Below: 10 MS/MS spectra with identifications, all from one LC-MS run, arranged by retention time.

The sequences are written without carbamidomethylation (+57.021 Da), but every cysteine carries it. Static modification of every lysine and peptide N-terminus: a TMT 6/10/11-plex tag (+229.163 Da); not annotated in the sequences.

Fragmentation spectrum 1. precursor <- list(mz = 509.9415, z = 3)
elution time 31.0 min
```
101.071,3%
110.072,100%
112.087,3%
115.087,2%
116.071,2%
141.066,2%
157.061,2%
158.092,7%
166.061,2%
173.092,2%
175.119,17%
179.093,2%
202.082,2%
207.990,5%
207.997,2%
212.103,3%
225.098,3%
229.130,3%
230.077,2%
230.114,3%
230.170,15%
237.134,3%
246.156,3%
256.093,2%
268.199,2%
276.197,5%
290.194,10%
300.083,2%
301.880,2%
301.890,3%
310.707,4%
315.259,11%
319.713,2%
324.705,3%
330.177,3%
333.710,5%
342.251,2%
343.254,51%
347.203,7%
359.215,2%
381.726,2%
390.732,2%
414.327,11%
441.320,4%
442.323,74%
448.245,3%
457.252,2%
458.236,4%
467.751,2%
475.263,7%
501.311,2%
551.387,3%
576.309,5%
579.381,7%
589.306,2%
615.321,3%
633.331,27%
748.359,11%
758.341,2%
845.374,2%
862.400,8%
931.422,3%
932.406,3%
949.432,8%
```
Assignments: 175.119: y1, 246.156: y2, 347.203: y3, 475.263: y4, 576.309: y5, 633.331: y6, 748.359: y7, 862.400: y8, 949.432: y9, 343.254: b1, 442.323: b2, 579.381: b3, 290.194: b3++, 333.710: b4++, 390.732: b5++, 448.245: b6++, 158.092: y1-NH3, 229.130: y2-NH3, 330.177: y3-NH3, 457.252: y4-H2O, 458.236: y4-NH3, 615.321: y6-H2O, 845.374: y8-NH3, 931.422: y9-H2O, 932.406: y9-NH3, 324.705: b4-H2O++, 381.726: b5-H2O++, 467.751: b7-H2O++, 315.259: a1, 414.327: a2, 551.387: a3, 173.092: internal TA, 202.082: internal SN, 212.103: internal TQ-H2O, 225.098: internal HS, 230.077: internal ND, 230.114: internal TQ, 237.134: internal VH, 101.071: Q immonium, 110.072: H immonium, 112.087: R-NH3 immonium, 230.170: whole tag
Call: LVHSNDGTQTAR - 99%
Formula: C60[13C]4H107N20[15N]O22; Mass error: +1.5 ppm; Bonds covered: 11 of 11; Protein match: Smoothelin (Smtn, Q921U8); Residues: 670-681

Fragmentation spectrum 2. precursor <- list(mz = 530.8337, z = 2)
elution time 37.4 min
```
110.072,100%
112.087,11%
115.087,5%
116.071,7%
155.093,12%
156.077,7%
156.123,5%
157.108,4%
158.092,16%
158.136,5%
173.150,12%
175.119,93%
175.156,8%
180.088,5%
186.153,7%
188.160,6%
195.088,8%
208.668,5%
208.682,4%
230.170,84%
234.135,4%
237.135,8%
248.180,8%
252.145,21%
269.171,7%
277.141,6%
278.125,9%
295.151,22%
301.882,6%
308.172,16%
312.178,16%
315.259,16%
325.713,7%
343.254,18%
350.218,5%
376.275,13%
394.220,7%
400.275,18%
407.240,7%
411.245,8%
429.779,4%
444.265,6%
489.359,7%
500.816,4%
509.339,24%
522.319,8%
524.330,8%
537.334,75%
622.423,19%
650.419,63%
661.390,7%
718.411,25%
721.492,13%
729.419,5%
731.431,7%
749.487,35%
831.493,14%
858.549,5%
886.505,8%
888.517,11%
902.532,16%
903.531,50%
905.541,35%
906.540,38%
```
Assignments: 175.119: y1, 312.178: y2, 411.245: y3, 524.330: y4, 661.390: y5, 718.411: y6, 343.254: b1, 400.275: b2, 537.334: b3, 650.419: b4, 325.713: b4++, 749.487: b5, 157.108: y1-H2O, 158.092: y1-NH3, 295.151: y2-NH3, 394.220: y3-NH3, 315.259: a1, 509.339: a3, 622.423: a4, 721.492: a5, 522.319: precursor-NH3++, 195.088: internal GH, 237.135: internal VH, 308.172: internal GHL, 350.218: internal HLV, 407.240: internal GHLV, 110.072: H immonium, 112.087: R-NH3 immonium, 230.170: whole tag
Call: LGHLVHR - 99%
Formula: C45[13C]4H82N15[15N]O10; Mass error: +2.3 ppm; Bonds covered: 6 of 6; Protein match: Large ribosomal subunit protein eL8 (Rpl7a, P12970); Residues: 190-196

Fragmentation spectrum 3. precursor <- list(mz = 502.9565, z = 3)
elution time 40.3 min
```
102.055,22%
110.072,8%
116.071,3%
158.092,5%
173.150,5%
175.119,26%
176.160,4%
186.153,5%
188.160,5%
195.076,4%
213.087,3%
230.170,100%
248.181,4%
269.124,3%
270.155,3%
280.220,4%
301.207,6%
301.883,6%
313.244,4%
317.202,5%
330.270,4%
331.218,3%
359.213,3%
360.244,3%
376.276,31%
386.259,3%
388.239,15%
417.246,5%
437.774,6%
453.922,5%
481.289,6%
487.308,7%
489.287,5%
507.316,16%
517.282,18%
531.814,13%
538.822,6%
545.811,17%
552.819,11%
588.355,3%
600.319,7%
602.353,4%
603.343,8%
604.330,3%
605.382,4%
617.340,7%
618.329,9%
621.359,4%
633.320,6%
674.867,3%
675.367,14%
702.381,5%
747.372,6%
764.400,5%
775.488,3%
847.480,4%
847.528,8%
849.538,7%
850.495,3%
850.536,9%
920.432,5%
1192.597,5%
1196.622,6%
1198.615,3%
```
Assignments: 175.119: y1, 417.246: y3, 633.320: y5, 920.432: y8, 437.774: b4++, 481.289: b5++, 545.811: b6++, 602.353: b7++, 158.092: y1-NH3, 102.055: E immonium, 230.170: whole tag
Call: KASESELER - 90%
Formula: C58[13C]8H113N15[15N]2O22; Mass error: +1.4 ppm; Bonds covered: 6 of 8; Protein match: Plectin (Plec, Q9QXS1); Residues: 2045-2053

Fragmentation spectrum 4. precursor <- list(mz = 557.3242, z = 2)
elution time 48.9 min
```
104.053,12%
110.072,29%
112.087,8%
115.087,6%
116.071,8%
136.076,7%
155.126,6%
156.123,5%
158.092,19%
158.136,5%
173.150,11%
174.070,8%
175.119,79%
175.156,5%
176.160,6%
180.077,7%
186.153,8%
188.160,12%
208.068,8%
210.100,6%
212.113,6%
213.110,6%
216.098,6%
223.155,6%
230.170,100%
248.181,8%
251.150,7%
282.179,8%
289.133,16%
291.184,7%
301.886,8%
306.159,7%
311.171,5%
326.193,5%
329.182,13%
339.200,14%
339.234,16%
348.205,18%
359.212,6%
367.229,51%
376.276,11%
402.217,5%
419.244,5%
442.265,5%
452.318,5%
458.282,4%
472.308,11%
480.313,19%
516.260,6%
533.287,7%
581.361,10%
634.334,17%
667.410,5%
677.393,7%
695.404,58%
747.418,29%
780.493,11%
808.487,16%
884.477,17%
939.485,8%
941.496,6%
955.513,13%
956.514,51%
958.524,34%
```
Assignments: 175.119: y1, 306.159: y2, 419.244: y3, 533.287: y4, 634.334: y5, 747.418: y6, 367.229: b1, 480.313: b2, 581.361: b3, 695.404: b4, 348.205: b4++, 808.487: b5, 158.092: y1-NH3, 289.133: y2-NH3, 402.217: y3-NH3, 516.260: y4-NH3, 677.393: b4-H2O, 339.200: b4-H2O++, 339.234: a1, 452.318: a2, 667.410: a4, 780.493: a5, 216.098: internal TN, 311.171: internal ITN-H2O, 329.182: internal ITN, 442.265: internal ITNL, 104.053: M immonium, 110.072: H immonium, 112.087: R-NH3 immonium, 230.170: whole tag
Call: HITNLMR - 99%
Formula: C45[13C]4H85N14[15N]O12S; Mass error: +1.0 ppm; Bonds covered: 6 of 6; Protein match: Nebulette (Nebl, Q0II04); Residues: 367-373

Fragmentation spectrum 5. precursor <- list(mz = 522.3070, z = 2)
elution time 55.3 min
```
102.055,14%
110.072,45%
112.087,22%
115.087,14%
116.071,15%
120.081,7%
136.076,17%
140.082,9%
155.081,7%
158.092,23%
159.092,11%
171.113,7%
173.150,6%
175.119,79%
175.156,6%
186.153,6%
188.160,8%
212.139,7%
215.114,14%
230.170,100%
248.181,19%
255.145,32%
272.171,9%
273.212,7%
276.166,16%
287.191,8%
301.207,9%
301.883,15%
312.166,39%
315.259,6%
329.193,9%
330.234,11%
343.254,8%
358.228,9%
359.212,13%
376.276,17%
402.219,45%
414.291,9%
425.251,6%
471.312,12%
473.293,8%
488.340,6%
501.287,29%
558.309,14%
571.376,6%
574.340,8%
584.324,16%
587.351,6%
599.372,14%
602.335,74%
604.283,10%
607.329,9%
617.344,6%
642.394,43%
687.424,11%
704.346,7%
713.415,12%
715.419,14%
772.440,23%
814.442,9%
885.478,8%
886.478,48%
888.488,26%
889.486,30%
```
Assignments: 175.119: y1, 272.171: y2, 329.193: y3, 642.394: y6, 287.191: b1, 402.219: b2, 501.287: b3, 602.335: b4, 715.419: b5, 772.440: b6, 158.092: y1-NH3, 255.145: y2-NH3, 312.166: y3-NH3, 425.251: y4-NH3, 584.324: b4-H2O, 473.293: a3, 574.340: a4, 687.424: a5, 112.087: R-NH3 immonium, 230.170: whole tag
Call: GDVTIGPR - 99%
Formula: C42[13C]4H79N12[15N]O14; Mass error: +2.0 ppm; Bonds covered: 7 of 7; Protein match: Dynactin subunit 6 (Dctn6, Q9WUB4); Residues: 25-32

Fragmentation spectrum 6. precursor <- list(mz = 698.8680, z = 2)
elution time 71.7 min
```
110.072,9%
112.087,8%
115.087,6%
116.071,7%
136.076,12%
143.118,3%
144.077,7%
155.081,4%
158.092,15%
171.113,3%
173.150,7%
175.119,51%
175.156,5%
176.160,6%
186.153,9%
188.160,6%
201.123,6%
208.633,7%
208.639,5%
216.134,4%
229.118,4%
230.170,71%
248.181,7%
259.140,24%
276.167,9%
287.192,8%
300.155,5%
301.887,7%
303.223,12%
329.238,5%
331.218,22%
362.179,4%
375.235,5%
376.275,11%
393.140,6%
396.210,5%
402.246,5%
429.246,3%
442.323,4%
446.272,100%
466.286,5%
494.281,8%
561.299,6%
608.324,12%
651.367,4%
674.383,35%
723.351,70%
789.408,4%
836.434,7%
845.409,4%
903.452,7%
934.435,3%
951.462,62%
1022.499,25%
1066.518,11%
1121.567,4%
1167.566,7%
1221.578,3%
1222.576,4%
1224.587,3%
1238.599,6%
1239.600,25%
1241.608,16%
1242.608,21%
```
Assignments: 175.119: y1, 276.167: y2, 375.235: y3, 446.272: y4, 561.299: y5, 674.383: y6, 789.408: y7, 903.452: y8, 1066.518: y9, 331.218: b1, 494.281: b2, 608.324: b3, 723.351: b4, 836.434: b5, 951.462: b6, 1022.499: b7, 1121.567: b8, 158.092: y1-NH3, 259.140: y2-NH3, 429.246: y4-NH3, 934.435: b6-NH3, 303.223: a1, 466.286: a2, 143.118: internal AV-CO, 171.113: internal AV, 201.123: internal VT, 229.118: internal DI, 300.155: internal IDA, 393.140: internal YND, 112.087: R-NH3 immonium, 136.076: Y immonium, 230.170: whole tag
Call: TYNDIDAVTR - 99%
Formula: C57[13C]4H98N15[15N]O21; Mass error: +1.3 ppm; Bonds covered: 9 of 9

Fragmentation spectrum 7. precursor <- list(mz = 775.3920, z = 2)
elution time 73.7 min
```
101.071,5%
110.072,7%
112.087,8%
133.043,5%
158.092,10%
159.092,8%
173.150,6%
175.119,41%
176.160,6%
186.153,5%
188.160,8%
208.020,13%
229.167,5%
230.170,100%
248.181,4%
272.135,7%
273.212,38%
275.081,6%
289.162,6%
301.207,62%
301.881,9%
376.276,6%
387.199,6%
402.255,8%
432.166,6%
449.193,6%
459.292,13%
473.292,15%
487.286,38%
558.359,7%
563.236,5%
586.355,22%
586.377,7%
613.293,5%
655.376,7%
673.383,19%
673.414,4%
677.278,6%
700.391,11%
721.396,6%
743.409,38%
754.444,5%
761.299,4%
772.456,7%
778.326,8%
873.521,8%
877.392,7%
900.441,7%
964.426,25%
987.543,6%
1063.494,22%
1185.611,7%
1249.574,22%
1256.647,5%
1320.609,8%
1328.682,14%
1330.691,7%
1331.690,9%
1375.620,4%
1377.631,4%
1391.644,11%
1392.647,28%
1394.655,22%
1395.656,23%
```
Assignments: 175.119: y1, 289.162: y2, 449.193: y3, 563.236: y4, 677.278: y5, 778.326: y6, 877.392: y7, 964.426: y8, 1063.494: y9, 1249.574: y10, 301.207: b1, 487.286: b2, 586.355: b3, 673.383: b4, 772.456: b5, 987.543: b7, 158.092: y1-NH3, 272.135: y2-NH3, 432.166: y3-NH3, 761.299: y6-NH3, 655.376: b4-H2O, 754.444: b5-H2O, 273.212: a1, 459.292: a2, 558.359: a3, 275.081: internal NC, 112.087: R-NH3 immonium, 133.043: C(cam) immonium, 159.092: W immonium, 230.170: whole tag
Call: AWVSVTNNCNR - 99%
Formula: C62[13C]4H105N20[15N]O20S; Mass error: +1.6 ppm; Bonds covered: 10 of 10; Protein match: Titin (Ttn, A2ASS6); Residues: 28112-28122

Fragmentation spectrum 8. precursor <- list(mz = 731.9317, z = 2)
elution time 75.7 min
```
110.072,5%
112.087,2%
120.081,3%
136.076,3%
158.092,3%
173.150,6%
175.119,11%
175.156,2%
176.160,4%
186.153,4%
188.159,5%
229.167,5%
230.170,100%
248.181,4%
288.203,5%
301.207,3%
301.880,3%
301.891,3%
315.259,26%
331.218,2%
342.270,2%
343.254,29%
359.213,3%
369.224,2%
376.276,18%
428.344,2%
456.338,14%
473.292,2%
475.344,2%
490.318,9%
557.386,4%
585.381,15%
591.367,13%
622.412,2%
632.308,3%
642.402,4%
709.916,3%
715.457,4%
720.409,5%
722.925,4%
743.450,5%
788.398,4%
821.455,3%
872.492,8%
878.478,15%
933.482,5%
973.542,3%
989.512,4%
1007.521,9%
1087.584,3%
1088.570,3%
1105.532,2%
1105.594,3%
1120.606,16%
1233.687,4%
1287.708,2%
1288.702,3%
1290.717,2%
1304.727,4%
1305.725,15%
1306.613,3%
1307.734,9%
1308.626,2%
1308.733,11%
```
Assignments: 376.276: y1, 490.318: y2, 591.367: y3, 720.409: y4, 821.455: y5, 878.478: y6, 1007.521: y7, 1120.606: y8, 343.254: b1, 456.338: b2, 585.381: b3, 642.402: b4, 743.450: b5, 872.492: b6, 973.542: b7, 1087.584: b8, 473.292: y2-NH3, 989.512: y7-H2O, 315.259: a1, 428.344: a2, 557.386: a3, 715.457: a5, 722.925: precursor-H2O++, 230.170: whole tag
Call: ILEGTETNK - 99%
Formula: C58[13C]8H113N13[15N]2O21; Mass error: +3.0 ppm; Bonds covered: 8 of 8; Protein match: Small ribosomal subunit protein mS22 (Mrps22, Q9CXW2); Residues: 146-154

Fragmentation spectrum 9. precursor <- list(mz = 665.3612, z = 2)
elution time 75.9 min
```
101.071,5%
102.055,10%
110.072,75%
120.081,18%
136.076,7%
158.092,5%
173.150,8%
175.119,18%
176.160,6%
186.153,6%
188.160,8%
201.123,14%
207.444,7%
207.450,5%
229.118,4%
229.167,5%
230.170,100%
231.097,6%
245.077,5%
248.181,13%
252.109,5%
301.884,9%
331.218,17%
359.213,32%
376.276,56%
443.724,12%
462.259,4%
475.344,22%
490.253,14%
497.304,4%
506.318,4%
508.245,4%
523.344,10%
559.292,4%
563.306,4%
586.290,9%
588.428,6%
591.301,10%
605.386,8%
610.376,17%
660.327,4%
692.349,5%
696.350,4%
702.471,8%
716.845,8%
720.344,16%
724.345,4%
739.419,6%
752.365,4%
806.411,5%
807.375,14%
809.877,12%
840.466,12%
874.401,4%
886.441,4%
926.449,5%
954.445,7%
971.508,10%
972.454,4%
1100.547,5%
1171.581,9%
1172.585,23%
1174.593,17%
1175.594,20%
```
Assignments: 376.276: y1, 523.344: y2, 610.376: y3, 739.419: y4, 840.466: y5, 971.508: y6, 359.213: b1, 490.253: b2, 591.301: b3, 720.344: b4, 807.375: b5, 954.445: b6, 506.318: y2-NH3, 331.218: a1, 462.259: a2, 563.306: a3, 692.349: a4, 926.449: a6, 102.055: E immonium, 120.081: F immonium, 230.170: whole tag
Call: EMTESFK - 99%
Formula: C53[13C]8H98N10[15N]2O18S; Mass error: +2.0 ppm; Bonds covered: 6 of 6; Protein match: E3 SUMO-protein ligase RanBP2 (Ranbp2, Q9ERU9); Residues: 2857-2863

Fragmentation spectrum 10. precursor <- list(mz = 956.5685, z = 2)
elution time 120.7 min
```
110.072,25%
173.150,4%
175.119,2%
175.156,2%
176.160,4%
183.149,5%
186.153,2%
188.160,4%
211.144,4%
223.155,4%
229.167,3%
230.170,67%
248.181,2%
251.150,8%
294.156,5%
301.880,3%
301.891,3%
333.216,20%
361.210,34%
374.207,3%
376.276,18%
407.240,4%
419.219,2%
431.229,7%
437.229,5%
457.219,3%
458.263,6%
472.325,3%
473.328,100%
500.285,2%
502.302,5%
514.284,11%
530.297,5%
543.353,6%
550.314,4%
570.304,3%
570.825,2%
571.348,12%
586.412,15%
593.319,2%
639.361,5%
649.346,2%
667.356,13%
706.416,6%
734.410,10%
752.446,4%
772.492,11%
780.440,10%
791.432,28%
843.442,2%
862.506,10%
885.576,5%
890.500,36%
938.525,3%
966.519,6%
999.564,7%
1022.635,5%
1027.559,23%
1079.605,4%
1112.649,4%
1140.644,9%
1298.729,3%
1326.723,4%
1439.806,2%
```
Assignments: 376.276: y1, 473.328: y2, 586.412: y3, 772.492: y4, 885.576: y5, 1022.635: y6, 361.210: b1, 458.263: b2, 571.348: b3, 734.410: b4, 791.432: b5, 890.500: b6, 1027.559: b7, 514.284: b7++, 1140.644: b8, 570.825: b8++, 1326.723: b9, 1439.806: b10, 333.216: a1, 543.353: a3, 706.416: a4, 862.506: a6, 999.564: a7, 1112.649: a8, 1298.729: a9, 183.149: internal PL-CO, 211.144: internal PL, 223.155: internal HL-CO, 251.150: internal HL, 294.156: internal GVH, 374.207: internal PLY, 407.240: internal GVHL, 431.229: internal PLYG, 437.229: internal HLW, 457.219: internal YGVH, 530.297: internal PLYGV, 550.314: internal HLWL, 667.356: internal PLYGVH, 110.072: H immonium, 230.170: whole tag
Call: MPLYGVHLWLPK - 99%
Formula: C88[13C]8H148N18[15N]2O18S; Mass error: +0.7 ppm; Bonds covered: 11 of 11

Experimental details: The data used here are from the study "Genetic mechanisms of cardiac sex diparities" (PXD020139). The biological material was derived from Mus musculus. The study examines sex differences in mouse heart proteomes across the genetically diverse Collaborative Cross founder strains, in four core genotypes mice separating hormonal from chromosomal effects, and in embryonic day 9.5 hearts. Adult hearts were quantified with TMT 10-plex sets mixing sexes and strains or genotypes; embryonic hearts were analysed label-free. Sample details: material: heart; mixed conditions: sexes and strains or genotypes in one TMT set; fraction: 3. For digestion, trypsin was used. Acquired on Q Exactive HF with HCD.